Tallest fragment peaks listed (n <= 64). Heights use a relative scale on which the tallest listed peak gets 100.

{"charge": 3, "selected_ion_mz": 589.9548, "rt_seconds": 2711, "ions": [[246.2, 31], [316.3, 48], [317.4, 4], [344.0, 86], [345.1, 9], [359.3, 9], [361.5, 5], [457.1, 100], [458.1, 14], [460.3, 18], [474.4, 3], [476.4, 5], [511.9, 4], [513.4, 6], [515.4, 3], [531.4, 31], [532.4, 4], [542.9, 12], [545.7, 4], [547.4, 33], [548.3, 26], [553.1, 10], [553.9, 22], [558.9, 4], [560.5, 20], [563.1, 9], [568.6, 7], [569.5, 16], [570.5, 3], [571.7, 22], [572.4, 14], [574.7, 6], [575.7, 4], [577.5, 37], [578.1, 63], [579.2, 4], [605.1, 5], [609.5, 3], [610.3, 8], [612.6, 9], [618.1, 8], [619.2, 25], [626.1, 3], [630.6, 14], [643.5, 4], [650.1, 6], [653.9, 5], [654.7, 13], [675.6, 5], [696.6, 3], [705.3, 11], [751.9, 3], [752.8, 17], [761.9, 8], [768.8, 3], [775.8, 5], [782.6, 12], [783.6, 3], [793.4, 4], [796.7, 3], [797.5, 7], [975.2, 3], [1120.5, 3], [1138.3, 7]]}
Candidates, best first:
* LNGGDWC[+71.0371]GTYVATIAR, 0.70
Labelled peaks: 246.2 (y2); 359.3 (y3); 460.3 (y4); 531.4 (y5); 630.6 (y6); 793.4 (y7); 476.4 (y9++); 563.1 (y10++); 457.1 (b5); 619.2 (b11++); 654.7 (b12++); 797.5 (b15++); 513.4 (y5-H2O); 1120.5 (b10-H2O); 610.3 (b11-H2O++); 752.8 (b14-H2O++); 458.1 (b5 iso1); 532.4 (y5 iso1)

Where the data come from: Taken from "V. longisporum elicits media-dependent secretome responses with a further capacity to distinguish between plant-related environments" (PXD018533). The sample under study is from Verticillium longisporum. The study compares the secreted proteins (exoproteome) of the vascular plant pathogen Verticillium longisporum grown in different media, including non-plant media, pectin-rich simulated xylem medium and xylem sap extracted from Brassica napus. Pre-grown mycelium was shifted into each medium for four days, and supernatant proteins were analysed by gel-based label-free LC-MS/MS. Peptides were produced with trypsin as the protease. The peptide ions were fragmented by CID; the mass spectrometer was LTQ Orbitrap Velos. Low-resolution MS/MS; allow 0.5 m/z on fragment masses.